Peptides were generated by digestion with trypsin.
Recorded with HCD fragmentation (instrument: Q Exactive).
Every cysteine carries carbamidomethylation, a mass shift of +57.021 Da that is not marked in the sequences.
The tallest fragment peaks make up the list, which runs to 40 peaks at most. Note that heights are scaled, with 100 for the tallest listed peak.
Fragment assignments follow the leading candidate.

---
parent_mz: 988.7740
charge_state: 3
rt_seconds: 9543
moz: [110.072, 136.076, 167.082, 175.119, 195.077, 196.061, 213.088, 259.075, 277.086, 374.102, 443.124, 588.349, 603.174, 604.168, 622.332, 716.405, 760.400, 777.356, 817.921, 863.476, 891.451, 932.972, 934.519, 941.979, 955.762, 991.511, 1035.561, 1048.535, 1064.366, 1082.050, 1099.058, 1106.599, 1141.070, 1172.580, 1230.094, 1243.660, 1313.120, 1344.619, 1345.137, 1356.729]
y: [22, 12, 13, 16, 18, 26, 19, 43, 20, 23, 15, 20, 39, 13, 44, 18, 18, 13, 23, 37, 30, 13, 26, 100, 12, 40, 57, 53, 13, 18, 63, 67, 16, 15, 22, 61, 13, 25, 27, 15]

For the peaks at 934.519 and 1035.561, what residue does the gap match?
Difference 101.042, in line with threonine (T) (residue mass 101.048).

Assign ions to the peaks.
- 175.119: y1 +R
- 588.349: y6
- 716.405: y7 +Q
- 863.476: y8 +F
- 934.519: y9 +A
- 1035.561: y10 +T
- 1106.599: y11 +A
- 1243.660: y12 +H
- 622.332: y12 2+
- 760.400: y14 2+ +YL
- 817.921: y15 2+ +D
- 891.451: y16 2+ +F
- 941.979: y17 2+ +T
- 991.511: y18 2+ +V
- 1048.535: y19 2+ +N
- 1099.058: y20 2+ +T
- 1172.580: y21 2+ +M(ox)
- 1230.094: y22 2+ +D
- 1344.619: y24 2+ +DN
- 277.086: b2 +EM(ox)
- 932.972: y17-H2O 2+
- 213.088: b2-CH4SO
- 259.075: b2-H2O
- 374.102: b3-H2O
- 603.174: b5-H2O
- 1064.366: b9-H2O
- 110.072: immonium H
- 136.076: immonium Y

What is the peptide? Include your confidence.
EM(ox)DNDM(ox)TNVTFDYLHATAFQGTALAR
Confidence in the match: 0.99
Alternative assignments: none close

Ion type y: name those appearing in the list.
y1, y6, y7, y8, y9, y10, y11, y12, y14, y15, y16, y17, y18, y19, y20, y21, y22 and y24.

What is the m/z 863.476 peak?
The signal at m/z 863.476 is annotated y8: the last 8 residues (FQGTALAR), charge 1+.

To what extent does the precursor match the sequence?
The error is -2.2 ppm, given a calculated m/z of 988.7761.